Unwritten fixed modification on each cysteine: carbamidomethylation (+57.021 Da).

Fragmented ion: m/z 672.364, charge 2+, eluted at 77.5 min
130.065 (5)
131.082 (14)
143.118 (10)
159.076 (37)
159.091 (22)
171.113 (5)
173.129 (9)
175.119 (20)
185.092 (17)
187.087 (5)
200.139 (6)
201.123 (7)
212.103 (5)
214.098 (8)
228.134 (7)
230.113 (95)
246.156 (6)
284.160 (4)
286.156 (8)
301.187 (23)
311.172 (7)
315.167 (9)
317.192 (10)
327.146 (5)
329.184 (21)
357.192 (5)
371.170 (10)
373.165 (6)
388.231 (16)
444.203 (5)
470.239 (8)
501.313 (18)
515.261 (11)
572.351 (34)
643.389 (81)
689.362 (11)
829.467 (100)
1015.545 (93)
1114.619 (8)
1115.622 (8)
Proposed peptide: SAAVWWAALAAAR, probability 0.99
Modified residues: none
Theoretical neutral mass: 1342.7146 Da
Protein's organism: Mycobacterium tuberculosis
Precursor neutral mass: 1342.713 Da
Stretches of unproven order: S1-A2
Peaks accounted for: 131.08 a2, 143.12 internal-AV-CO, 159.08 b2, 159.09 Imm-W, 171.11 internal-AV, 175.12 y1, 212.10 b3-H2O, 230.11 b3, 246.16 y2, 286.16 internal-VW, 301.19 a4, 311.17 b4-H2O, 317.19 y3, 329.18 b4, 357.19 internal-AVW, 373.17 internal-WW, 388.23 y4, 444.20 internal-WWA, 501.31 y5, 515.26 b5, 572.35 y6, 643.39 y7, 829.47 y8, 1015.55 y9, 1114.62 y10, 1115.62 y10 13C

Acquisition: Sample species: Mycobacterium tuberculosis TBR27. Sample conditions: material: inner membrane domain fraction; medium: Middlebrook 7H9 with OADC. Protease used: trypsin. Source instrument: Q Exactive.